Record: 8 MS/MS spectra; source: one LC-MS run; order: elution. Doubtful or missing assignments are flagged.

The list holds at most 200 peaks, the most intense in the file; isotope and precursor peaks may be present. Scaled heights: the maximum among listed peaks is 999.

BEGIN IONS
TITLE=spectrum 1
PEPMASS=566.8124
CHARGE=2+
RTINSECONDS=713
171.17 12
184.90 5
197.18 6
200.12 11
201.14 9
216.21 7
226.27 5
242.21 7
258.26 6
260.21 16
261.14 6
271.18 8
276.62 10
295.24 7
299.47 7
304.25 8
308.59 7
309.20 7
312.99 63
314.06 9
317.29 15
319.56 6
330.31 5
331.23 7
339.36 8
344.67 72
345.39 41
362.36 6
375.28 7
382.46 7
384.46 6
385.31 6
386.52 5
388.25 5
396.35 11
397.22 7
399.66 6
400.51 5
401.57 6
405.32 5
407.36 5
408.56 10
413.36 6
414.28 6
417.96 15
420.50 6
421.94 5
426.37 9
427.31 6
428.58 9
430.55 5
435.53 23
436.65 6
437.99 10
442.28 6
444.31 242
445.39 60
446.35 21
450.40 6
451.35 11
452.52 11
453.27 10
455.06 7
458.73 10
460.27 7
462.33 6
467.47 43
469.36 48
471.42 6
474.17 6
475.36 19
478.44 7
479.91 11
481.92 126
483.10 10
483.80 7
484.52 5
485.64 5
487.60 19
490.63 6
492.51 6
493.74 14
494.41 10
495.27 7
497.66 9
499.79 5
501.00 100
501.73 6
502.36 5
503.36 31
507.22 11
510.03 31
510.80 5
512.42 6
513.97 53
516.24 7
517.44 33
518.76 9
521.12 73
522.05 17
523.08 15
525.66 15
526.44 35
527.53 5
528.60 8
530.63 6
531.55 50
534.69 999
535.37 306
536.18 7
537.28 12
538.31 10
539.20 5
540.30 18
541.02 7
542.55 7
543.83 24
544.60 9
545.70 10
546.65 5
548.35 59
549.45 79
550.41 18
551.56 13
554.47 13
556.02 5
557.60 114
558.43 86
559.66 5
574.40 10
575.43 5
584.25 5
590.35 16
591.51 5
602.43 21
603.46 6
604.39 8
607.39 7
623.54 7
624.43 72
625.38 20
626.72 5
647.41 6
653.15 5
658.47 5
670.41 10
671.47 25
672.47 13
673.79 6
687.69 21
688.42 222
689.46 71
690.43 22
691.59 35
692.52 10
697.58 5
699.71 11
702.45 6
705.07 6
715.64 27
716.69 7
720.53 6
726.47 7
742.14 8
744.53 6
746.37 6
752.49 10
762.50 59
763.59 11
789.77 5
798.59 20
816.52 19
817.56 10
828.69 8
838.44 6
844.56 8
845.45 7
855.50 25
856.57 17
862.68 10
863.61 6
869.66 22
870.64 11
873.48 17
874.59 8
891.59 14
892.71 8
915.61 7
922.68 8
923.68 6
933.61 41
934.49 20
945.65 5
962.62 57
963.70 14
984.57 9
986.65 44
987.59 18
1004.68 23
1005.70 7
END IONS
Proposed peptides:
1. AQAM[Oxidation]IREGLK: 0.90
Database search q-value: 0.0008
Termini: one end was not made by the enzyme
Stretches of unproven order: A1-Q2, A3-M4, R6-L9
Ions assigned: 467.47 is y(8)(2+); 503.36 is a(5); 557.60 is parent-18(2+); 602.43 is y(5); 603.46 is y(5) 13C; 715.64 is y(6); 716.69 is y(6) 13C; 855.50 is b(8)-18; 856.57 is b(8)-18 13C; 933.61 is y(8); 934.49 is y(8) 13C; 986.65 is b(9); 987.59 is b(9) 13C

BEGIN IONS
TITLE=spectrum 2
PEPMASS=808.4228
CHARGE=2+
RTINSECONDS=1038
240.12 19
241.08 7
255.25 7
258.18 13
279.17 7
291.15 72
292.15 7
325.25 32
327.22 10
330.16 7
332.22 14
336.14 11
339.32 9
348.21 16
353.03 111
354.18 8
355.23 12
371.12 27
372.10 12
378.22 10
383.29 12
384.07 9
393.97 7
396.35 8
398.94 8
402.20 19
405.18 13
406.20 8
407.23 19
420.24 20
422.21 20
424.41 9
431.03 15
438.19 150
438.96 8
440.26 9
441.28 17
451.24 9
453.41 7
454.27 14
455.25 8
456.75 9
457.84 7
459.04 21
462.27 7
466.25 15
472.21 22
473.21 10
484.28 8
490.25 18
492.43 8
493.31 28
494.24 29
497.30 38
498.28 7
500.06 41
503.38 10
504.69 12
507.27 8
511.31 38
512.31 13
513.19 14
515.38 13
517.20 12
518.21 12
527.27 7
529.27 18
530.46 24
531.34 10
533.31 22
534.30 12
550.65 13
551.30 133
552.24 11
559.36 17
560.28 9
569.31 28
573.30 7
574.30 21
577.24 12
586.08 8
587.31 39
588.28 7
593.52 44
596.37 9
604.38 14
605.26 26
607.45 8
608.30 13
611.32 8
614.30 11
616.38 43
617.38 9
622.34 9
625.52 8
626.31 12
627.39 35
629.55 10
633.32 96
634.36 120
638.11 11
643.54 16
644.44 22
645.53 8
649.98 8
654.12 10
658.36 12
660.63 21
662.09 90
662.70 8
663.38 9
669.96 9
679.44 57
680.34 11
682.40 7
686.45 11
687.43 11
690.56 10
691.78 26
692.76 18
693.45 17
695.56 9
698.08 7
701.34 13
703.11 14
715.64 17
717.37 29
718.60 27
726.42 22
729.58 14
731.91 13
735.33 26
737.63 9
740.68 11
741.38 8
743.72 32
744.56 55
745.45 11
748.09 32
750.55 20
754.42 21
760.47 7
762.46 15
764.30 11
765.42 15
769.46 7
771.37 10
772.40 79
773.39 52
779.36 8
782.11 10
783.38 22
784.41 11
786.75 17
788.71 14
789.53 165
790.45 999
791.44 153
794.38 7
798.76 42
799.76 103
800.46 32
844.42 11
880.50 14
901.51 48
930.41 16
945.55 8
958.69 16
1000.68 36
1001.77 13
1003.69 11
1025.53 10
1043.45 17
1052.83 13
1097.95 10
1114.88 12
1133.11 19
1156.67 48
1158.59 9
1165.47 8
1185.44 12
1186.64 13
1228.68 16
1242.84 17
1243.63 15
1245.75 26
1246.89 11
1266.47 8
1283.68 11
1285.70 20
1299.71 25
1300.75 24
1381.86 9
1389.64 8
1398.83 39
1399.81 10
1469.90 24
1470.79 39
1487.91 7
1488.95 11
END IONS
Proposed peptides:
1. RVDSTVNEVNAGGVAK: 0.90
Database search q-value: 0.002
Termini: one end was not made by the enzyme
Stretches of unproven order: R1-D3, S4-N7, N10-G13
Ions assigned: 353.03 is b(3)-18; 371.12 is b(3); 616.38 is y(7); 617.38 is y(7) 13C; 744.56 is a(7); 754.42 is b(7)-18; 772.40 is b(7); 799.76 is parent-18(2+); 901.51 is b(8); 1000.68 is b(9); 1001.77 is b(9) 13C; 1245.75 is y(13); 1246.89 is y(13) 13C; 1299.71 is b(13); 1300.75 is b(13) 13C; 1398.83 is b(14); 1399.81 is b(14) 13C; 1469.90 is b(15)

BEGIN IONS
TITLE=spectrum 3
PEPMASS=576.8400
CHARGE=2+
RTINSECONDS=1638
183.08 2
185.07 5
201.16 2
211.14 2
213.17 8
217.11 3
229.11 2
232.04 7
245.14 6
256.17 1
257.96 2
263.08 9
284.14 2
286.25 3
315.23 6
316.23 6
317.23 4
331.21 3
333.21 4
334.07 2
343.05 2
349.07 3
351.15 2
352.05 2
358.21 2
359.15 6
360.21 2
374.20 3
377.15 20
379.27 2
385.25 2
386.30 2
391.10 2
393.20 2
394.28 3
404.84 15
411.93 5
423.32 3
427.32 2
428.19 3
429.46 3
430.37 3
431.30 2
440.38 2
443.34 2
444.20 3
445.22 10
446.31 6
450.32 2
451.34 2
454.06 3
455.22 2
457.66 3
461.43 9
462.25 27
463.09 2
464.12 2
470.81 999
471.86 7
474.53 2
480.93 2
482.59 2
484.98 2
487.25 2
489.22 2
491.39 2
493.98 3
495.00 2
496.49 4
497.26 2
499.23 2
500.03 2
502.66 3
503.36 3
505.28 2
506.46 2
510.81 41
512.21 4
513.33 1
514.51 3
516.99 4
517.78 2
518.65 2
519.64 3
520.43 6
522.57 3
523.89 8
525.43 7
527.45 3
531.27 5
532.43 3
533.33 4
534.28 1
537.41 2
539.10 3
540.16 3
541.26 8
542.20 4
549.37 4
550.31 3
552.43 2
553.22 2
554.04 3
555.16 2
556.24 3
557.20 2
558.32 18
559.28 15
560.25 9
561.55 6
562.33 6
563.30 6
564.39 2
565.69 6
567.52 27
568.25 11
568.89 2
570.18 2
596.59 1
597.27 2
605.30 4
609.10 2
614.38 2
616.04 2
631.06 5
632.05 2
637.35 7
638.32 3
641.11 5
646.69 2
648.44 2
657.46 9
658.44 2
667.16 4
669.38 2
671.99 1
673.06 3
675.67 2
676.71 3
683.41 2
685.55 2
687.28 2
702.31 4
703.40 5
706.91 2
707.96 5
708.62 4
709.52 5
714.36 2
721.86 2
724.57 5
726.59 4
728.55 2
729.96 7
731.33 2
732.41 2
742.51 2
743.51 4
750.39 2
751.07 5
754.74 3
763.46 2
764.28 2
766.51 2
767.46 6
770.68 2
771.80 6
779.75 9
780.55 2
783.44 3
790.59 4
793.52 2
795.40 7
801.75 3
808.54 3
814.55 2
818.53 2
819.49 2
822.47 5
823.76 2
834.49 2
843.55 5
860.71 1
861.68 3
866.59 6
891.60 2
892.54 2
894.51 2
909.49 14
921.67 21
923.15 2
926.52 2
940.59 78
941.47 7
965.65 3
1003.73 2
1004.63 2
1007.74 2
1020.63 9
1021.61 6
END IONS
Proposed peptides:
1. LVPGEGRIVVN: 0.75
Ions assigned: 470.81 is y(9)(2+); 510.81 is b(10)(2+); 921.67 is b(9); 940.59 is y(9); 941.47 is y(9) 13C

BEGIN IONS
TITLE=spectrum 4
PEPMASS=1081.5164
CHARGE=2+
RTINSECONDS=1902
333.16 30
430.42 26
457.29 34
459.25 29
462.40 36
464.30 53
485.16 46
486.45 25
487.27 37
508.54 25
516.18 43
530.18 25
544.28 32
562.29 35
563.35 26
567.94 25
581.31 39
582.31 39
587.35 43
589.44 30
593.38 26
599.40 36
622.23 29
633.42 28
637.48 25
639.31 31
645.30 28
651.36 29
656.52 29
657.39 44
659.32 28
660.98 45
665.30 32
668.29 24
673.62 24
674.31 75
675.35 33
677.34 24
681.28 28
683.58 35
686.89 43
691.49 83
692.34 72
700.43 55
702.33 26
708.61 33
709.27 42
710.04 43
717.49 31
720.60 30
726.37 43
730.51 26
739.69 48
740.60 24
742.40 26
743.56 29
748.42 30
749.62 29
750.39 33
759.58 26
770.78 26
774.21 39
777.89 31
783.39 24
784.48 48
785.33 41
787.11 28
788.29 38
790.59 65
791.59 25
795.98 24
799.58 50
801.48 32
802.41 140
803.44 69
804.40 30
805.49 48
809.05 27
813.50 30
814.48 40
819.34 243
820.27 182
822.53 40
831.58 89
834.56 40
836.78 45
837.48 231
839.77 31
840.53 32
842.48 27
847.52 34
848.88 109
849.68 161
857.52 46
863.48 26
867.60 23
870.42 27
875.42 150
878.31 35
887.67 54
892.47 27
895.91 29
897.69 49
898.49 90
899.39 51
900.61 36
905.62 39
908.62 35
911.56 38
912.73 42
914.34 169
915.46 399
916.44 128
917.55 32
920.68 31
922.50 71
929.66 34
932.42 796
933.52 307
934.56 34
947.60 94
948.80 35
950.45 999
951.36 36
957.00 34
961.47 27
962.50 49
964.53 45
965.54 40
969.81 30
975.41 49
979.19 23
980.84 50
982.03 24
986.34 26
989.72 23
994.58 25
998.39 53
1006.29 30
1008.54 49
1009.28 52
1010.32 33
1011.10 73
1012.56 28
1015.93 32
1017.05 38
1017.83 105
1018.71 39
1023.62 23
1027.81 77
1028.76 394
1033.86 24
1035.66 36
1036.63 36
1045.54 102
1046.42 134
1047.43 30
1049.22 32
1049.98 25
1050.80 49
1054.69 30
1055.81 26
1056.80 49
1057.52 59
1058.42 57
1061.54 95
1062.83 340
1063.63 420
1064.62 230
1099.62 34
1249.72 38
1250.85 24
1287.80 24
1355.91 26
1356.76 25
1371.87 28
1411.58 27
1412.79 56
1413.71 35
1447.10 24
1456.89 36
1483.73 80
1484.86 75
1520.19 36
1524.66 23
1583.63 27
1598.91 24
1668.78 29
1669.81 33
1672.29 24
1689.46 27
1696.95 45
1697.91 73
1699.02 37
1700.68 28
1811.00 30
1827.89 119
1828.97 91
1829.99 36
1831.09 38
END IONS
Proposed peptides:
1. ISAMATSQRDSTYANVMWK selected as M+2: 0.30
Ions assigned: 333.16 is y(2); 464.30 is y(3); 677.34 is y(5); 748.42 is y(6); 848.88 is b(16)(2+); 911.56 is y(7); 914.34 is b(17)(2+); 1012.56 is y(8); 1061.54 is b(10); 1099.62 is y(9); 1249.72 is b(12); 1250.85 is b(12) 13C; 1412.79 is b(13); 1413.71 is b(13) 13C; 1483.73 is b(14); 1484.86 is b(14) 13C; 1827.89 is b(17); 1828.97 is b(17) 13C

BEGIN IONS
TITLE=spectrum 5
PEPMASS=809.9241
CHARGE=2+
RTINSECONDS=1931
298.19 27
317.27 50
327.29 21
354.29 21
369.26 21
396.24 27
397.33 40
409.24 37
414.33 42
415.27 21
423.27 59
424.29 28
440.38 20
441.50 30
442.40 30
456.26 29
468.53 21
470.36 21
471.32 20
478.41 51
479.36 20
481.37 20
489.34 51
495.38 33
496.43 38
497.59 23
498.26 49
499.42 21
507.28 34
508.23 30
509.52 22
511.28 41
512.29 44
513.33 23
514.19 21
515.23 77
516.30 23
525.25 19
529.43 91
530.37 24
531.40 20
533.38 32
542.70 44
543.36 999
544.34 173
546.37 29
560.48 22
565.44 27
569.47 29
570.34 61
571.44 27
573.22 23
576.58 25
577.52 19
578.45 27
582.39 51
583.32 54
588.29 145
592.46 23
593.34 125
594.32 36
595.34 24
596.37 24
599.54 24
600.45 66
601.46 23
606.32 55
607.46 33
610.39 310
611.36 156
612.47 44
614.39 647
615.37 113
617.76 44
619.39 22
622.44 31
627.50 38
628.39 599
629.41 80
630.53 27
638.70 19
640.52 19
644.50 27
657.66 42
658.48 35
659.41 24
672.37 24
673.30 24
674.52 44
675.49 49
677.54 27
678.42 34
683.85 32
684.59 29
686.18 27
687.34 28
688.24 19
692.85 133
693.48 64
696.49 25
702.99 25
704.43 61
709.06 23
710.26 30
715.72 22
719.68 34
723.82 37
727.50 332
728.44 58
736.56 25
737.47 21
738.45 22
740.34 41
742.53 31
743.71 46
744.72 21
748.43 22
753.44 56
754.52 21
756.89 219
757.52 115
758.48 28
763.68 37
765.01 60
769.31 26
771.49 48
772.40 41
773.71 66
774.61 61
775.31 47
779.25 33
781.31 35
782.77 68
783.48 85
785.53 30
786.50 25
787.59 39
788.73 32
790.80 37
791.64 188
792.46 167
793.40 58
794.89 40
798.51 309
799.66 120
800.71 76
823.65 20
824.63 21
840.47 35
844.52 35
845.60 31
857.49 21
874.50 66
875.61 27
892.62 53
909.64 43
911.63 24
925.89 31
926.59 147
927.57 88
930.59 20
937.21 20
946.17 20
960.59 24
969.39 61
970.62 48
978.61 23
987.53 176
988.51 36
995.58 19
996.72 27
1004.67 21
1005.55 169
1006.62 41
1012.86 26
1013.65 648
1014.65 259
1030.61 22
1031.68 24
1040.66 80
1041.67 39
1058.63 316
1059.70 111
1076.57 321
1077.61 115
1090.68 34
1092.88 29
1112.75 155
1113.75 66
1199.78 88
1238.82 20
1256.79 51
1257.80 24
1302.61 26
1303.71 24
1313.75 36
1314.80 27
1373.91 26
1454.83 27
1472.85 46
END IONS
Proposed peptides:
1. FSAGGSVSQALAPEAVK: 0.99
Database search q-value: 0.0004
Termini: one end was not made by the enzyme
Stretches of unproven order: F1-S2, P13-E14, A15-V16
Ions assigned: 317.27 is y(3); 489.34 is b(6)-18; 507.28 is b(6); 543.36 is y(5); 544.34 is y(5) 13C; 588.29 is b(7)-18; 606.32 is b(7); 614.39 is y(6); 615.37 is y(6) 13C; 692.85 is y(15)(2+); 727.50 is y(7); 728.44 is y(7) 13C; 798.51 is y(8); 799.66 is y(8) 13C; 874.50 is b(10)-18; 875.61 is b(10)-18 13C; 926.59 is y(9); 927.57 is y(9) 13C; 987.53 is b(11)-18; 995.58 is y(10)-18; 1005.55 is b(11); 1006.62 is b(11) 13C; 1013.65 is y(10); 1014.65 is y(10) 13C; 1058.63 is b(12)-18; 1059.70 is b(12)-18 13C; 1076.57 is b(12); 1077.61 is b(12) 13C; 1112.75 is y(11); 1113.75 is y(11) 13C; 1199.78 is y(12); 1256.79 is y(13); 1257.80 is y(13) 13C; 1302.61 is b(14); 1303.71 is b(14) 13C; 1313.75 is y(14); 1314.80 is y(14) 13C; 1472.85 is b(16)

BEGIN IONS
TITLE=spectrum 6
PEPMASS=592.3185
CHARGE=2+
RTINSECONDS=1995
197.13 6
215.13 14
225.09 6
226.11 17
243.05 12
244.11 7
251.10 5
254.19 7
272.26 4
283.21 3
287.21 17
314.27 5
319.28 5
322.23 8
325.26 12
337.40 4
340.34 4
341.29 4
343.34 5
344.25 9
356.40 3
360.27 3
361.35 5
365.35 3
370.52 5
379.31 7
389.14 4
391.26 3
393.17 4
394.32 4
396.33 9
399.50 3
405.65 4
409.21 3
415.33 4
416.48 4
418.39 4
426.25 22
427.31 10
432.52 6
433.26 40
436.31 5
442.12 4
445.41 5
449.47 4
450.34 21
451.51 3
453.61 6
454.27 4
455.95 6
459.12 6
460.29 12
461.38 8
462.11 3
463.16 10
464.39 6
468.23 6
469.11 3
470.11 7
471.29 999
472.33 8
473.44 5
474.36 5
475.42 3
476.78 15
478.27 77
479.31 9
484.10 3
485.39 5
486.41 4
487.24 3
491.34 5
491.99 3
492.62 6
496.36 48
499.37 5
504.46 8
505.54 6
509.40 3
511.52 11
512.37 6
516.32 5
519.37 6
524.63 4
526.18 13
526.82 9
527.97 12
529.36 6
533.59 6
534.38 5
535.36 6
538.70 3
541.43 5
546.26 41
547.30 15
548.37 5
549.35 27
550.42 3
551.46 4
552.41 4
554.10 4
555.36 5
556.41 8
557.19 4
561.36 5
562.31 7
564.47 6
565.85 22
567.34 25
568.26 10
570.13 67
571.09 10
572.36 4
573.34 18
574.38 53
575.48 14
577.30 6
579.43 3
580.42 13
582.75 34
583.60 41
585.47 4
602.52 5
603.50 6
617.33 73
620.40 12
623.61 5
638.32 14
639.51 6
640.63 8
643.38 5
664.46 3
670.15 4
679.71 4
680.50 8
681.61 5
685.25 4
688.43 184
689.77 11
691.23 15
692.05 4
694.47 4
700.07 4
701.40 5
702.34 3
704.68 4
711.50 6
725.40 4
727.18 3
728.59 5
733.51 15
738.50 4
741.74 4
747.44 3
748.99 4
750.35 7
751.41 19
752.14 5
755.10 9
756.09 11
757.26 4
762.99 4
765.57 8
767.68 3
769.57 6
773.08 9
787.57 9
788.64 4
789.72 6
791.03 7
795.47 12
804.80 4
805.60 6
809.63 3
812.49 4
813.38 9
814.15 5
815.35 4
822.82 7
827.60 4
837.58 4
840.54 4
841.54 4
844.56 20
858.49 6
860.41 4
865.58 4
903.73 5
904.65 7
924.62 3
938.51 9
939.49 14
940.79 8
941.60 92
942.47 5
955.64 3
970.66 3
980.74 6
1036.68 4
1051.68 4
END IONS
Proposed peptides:
1. ELPGVAALND[Carbamidomethyl]K: 0.70
Ions assigned: 433.26 is y(3); 471.29 is y(9)(2+); 478.27 is b(5)-18; 479.31 is b(5)-18 13C; 496.36 is b(5); 546.26 is y(4); 547.30 is y(4) 13C; 549.35 is b(6)-18; 550.42 is b(6)-18 13C; 567.34 is b(6); 568.26 is b(6) 13C; 583.60 is parent-18(2+); 617.33 is y(5); 688.43 is y(6); 844.56 is y(8); 941.60 is y(9); 942.47 is y(9) 13C

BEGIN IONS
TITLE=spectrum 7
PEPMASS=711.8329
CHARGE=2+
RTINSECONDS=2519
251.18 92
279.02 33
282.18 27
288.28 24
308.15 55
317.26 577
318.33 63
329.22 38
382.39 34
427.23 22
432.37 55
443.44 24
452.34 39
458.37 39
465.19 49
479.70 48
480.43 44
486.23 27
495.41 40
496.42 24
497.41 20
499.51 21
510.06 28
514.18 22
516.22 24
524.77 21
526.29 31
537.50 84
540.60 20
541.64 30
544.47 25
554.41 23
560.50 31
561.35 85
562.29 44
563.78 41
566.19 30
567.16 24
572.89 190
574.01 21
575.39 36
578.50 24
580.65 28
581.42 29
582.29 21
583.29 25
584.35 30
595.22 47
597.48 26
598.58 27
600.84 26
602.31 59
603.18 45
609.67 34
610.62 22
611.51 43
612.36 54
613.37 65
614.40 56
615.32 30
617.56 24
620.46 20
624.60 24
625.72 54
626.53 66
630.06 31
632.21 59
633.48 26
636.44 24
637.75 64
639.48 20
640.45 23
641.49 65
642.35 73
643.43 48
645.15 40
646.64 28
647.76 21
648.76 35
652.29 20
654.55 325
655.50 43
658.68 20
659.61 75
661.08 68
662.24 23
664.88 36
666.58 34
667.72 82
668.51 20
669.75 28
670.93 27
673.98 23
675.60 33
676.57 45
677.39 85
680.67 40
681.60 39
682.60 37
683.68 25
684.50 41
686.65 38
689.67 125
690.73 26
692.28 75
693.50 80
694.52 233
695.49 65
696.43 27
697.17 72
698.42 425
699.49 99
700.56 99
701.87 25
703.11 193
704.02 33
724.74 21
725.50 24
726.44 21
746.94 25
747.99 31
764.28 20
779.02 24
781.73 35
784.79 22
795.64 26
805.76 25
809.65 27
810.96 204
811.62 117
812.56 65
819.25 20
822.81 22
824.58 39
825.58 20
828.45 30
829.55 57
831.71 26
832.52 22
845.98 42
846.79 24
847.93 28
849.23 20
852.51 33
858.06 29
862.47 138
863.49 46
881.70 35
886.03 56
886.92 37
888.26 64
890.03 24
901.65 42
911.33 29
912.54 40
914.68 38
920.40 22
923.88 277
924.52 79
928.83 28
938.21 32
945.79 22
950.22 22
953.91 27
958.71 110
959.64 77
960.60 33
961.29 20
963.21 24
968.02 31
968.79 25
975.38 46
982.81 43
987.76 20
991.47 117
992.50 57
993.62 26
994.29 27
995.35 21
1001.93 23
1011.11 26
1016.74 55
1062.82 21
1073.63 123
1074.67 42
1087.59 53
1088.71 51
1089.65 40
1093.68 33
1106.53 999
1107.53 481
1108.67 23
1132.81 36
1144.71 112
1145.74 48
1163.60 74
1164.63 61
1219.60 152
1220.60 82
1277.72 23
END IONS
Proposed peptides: no reliable match

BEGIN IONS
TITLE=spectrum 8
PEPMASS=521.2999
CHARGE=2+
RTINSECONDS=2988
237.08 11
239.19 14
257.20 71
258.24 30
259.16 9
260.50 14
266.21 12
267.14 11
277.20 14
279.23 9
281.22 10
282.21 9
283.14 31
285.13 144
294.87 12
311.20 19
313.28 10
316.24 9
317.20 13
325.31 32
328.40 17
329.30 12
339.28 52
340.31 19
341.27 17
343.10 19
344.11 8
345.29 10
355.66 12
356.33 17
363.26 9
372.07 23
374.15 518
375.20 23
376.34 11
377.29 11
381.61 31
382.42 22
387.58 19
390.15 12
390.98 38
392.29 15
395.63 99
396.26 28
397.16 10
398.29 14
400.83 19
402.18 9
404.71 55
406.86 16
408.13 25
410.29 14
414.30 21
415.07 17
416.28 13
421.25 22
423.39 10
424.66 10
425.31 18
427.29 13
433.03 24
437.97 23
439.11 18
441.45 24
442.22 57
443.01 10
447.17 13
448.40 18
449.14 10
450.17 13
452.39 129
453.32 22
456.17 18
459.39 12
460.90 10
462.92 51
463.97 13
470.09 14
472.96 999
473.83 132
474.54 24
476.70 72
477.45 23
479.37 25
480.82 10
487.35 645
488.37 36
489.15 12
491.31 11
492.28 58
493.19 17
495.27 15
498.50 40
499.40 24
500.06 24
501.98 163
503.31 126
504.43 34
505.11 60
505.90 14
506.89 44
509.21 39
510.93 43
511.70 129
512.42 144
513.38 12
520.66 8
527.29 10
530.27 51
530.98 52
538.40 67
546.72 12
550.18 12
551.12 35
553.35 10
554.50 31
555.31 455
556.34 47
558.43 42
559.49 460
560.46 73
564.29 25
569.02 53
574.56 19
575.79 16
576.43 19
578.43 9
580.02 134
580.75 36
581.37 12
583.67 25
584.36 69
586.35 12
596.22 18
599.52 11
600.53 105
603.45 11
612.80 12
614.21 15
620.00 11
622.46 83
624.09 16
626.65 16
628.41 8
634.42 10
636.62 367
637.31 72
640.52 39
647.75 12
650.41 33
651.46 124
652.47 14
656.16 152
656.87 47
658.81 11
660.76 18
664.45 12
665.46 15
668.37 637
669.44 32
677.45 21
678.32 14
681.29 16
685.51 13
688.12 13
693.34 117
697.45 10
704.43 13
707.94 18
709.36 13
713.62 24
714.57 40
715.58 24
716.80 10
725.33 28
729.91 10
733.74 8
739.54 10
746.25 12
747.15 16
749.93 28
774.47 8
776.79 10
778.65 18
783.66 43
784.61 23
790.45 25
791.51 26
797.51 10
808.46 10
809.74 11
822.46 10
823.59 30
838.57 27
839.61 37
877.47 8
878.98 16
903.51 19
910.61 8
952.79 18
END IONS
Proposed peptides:
1. VDNLIIGGGLA: 0.99
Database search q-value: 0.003
Termini: one end was not made by the enzyme
Stretches of unproven order: V1-L4, G8-A11
Ions assigned: 374.15 is y(5); 375.20 is y(5) 13C; 414.30 is a(4); 442.22 is b(4); 487.35 is y(6); 488.37 is y(6) 13C; 512.42 is parent-18(2+); 555.31 is b(5); 556.34 is b(5) 13C; 600.53 is y(7); 650.41 is b(6)-18; 651.46 is b(6)-17; 652.47 is b(6)-17 13C; 668.37 is b(6); 669.44 is b(6) 13C; 725.33 is b(7)

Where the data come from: The sample comes from Bacillus subtilis subsp. subtilis str. 168. Sample conditions: strain: 168 trp+; material: cells (intracellular proteins); extract: Lys-C digest; method: LTQ Orbitrap Elite, CID. MS/MS fragmentation: CID. Low-resolution MS/MS; allow 0.5 m/z on fragment masses.